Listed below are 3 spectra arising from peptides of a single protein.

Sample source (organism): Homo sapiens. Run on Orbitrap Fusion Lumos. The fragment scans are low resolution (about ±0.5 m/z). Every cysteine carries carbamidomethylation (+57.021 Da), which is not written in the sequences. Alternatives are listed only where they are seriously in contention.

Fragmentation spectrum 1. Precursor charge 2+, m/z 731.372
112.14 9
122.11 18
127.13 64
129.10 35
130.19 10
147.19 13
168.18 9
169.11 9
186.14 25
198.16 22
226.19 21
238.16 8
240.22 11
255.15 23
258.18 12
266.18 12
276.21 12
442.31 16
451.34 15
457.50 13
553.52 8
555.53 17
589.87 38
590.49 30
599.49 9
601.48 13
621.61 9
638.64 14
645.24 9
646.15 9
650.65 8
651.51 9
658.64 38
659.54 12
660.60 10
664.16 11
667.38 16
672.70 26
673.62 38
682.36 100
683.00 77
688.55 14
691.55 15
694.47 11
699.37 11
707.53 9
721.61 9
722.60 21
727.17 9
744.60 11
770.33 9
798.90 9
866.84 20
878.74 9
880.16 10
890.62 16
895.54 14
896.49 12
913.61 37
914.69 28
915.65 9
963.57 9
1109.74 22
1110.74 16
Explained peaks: 147.19 y1; 276.21 y2; 601.48 y5; 688.55 y6; 913.61 y8; 457.50 y8 2+; 1109.74 y10; 555.53 y10 2+; 186.14 b2; 658.64 b12 2+; 129.10 y1-H2O; 258.18 y2-H2O; 895.54 y8-H2O; 589.87 y11-H3PO4 2+; 168.18 b2-H2O; 255.15 b3-H3PO4; 451.34 b5-H3PO4; 682.36 prec-H3PO4 2+; 722.60 prec-H2O 2+; 1110.74 y10 M+1
Sequence: GKS[Phospho]PVPKSPVEEK (99%)

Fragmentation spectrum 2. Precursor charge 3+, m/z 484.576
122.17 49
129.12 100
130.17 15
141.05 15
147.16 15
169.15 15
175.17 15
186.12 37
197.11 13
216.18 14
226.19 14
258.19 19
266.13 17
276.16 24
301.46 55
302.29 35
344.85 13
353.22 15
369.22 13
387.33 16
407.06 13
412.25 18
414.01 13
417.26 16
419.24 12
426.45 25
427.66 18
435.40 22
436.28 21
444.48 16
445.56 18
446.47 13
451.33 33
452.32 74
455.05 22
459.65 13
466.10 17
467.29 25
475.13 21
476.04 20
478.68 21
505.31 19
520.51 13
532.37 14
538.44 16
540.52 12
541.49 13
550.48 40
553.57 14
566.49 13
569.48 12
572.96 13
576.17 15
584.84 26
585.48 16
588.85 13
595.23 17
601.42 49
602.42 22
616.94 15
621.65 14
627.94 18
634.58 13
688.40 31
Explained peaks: 147.16 y1; 276.16 y2; 601.42 y5; 301.46 y5 2+; 688.40 y6; 344.85 y6 2+; 550.48 y10 2+; 186.12 b2; 353.22 b3; 426.45 b8 2+; 588.85 b11 2+; 129.12 y1-H2O; 451.33 b5-H3PO4; 602.42 y5 M+1
Sequence: GKS[Phospho]PVSKSPVEEK (99%)

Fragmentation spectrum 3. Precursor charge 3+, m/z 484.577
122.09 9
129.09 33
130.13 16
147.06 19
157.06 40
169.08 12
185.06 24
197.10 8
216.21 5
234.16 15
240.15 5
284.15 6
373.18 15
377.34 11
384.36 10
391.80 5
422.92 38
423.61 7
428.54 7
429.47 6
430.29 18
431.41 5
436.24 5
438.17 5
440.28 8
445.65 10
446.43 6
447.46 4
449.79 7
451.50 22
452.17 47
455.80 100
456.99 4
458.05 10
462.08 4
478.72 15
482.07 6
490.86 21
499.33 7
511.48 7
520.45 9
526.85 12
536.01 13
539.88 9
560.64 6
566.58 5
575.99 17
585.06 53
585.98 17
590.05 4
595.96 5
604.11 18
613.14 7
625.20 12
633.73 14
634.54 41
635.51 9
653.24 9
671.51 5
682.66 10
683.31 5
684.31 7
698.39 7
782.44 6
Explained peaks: 147.06 y1; 234.16 y2; 430.29 y4; 782.44 y7; 391.80 y7 2+; 520.45 y9 2+; 585.06 y10 2+; 634.54 y11 2+; 682.66 y12 2+; 185.06 b2; 284.15 b3; 129.09 y1-H2O; 499.33 y5-H3PO4; 684.31 y7-H3PO4; 536.01 y10-H3PO4 2+; 575.99 y10-H2O 2+; 157.06 a2; 455.80 y8 2+ or y12 3+; 452.17 prec-H3PO4 3+; 478.72 prec-H2O 3+; 431.41 y4 M+1
Sequence: SPVEEKGKS[Phospho]PVSK (99%)

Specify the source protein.
Neurofilament medium polypeptide (NEFM, P07197).

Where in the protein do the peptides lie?
GKSPVPKSPVEEK (626-638), SPVEEKGKSPVSK (659-671), GKSPVSKSPVEEK (665-677).

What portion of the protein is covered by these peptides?
Sequence coverage: 32/916 residues, 3%.